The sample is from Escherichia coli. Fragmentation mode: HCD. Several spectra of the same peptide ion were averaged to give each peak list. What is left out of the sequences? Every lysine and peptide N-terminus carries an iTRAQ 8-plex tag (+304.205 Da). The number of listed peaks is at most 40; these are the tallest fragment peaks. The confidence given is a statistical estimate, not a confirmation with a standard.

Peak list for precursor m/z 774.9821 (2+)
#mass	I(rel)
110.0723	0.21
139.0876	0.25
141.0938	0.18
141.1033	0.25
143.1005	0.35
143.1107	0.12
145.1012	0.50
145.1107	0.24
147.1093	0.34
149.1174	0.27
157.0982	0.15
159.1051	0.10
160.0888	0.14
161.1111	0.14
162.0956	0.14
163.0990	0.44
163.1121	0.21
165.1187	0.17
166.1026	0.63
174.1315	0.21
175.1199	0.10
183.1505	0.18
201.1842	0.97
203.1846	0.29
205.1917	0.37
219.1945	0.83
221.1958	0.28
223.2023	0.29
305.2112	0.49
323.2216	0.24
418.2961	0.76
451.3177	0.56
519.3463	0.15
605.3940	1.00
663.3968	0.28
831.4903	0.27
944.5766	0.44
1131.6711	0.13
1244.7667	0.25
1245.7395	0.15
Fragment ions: y1 +K at 451.3177 | y3 +PG at 605.3940 | y9 at 1131.6711 | b1 +L at 418.2961 | b2 +T at 519.3463 | b4 +SG at 663.3968 | b6 +PA at 831.4903 | b7 +L at 944.5766 | intact tag at 305.2112
Match: LTSGPALPGK
Match probability: 99%
Theoretical neutral mass: 1547.9497 Da; Bonds covered: 6 of 9; Source protein: DNA topoisomerase 4 subunit B (parE, P20083); Position in protein: 391-400; Order not shown by the fragments: S3-G4, P5-A6, P8-G9